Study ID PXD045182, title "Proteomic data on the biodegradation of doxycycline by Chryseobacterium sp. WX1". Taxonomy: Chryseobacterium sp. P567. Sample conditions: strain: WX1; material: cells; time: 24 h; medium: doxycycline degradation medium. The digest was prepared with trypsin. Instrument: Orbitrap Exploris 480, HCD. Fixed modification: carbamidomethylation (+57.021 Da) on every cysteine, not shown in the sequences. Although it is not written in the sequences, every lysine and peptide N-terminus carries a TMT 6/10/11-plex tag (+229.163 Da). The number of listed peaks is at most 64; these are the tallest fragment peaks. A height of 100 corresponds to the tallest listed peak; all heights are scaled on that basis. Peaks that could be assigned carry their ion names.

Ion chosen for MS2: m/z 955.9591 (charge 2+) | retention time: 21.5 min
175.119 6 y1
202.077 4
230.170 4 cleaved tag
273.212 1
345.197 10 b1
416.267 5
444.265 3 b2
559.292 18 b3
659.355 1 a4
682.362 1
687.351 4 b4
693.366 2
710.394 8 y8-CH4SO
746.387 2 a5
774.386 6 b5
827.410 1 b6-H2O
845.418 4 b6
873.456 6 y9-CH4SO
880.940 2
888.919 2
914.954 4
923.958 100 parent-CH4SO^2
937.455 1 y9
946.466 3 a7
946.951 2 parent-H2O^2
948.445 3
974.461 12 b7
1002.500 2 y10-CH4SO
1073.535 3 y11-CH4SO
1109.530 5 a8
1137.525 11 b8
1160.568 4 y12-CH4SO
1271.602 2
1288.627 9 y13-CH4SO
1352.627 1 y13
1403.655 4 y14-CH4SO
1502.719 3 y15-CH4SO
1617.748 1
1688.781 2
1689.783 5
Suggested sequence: DVDQSAEYPGGM(+15.99)GALR [near certain]
PTMs: oxidation on M12; Calculated monoisotopic mass: 1909.9043 Da; Precursor error: -0.3 ppm; Matched intensity: 87%; Bond coverage: 9 of 15; Residues whose order the peaks leave open: P9-L15